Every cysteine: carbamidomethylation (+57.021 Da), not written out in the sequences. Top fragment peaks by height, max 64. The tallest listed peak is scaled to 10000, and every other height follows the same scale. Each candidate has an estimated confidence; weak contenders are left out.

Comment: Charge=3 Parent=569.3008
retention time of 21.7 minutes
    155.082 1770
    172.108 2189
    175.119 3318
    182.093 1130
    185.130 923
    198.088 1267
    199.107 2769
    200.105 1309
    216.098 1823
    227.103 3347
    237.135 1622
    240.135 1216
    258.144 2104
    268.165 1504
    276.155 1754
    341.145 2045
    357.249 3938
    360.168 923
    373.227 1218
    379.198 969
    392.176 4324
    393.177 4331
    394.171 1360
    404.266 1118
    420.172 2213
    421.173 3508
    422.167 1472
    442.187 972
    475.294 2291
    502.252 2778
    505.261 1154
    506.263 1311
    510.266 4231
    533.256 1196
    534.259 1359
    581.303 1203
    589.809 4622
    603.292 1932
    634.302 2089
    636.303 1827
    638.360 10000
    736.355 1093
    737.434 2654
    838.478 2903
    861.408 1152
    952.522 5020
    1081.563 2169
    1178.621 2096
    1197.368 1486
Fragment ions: 172.11: a2+, 175.12: y1+, 182.09: b2-H2O+, 185.13: int AI, 198.09: int TN-H2O, 199.11: int PE-CO, 200.11: b2+, 216.10: int TN, 227.10: int PE, 341.15: int NPE, 404.27: y3+, 475.29: y4+, 510.27: b5-H2O+, 581.30: y10-NH3++, 589.81: y10++, 638.36: y5+, 736.36: b7-H2O+, 737.43: y6+, 838.48: y7+, 952.52: y8+, 1081.56: y9+, 1178.62: y10+
Hits:
  QAITNPENTVYATKR - very high
PTMs: none
Chemical formula: C73H120N22O25
Theoretical neutral mass: 1704.8795 Da
Error: +0.6 ppm
Intensity explained: 54%
Bonds covered: 10 of 14
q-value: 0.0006
Precursor neutral mass: 1704.881 Da

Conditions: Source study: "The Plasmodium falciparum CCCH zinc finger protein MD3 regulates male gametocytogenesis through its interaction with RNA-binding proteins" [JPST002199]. The study asks how the CCCH zinc finger protein MD3 controls male gametocyte development in Plasmodium falciparum. Proximity labelling (BioID) of MD3 in gametocytes, followed by mass spectrometry of the biotinylated proteins, was used to map its interaction network. Sample conditions: organism: Plasmodium falciparum. Digest: trypsin. Fragmentation technique: HCD.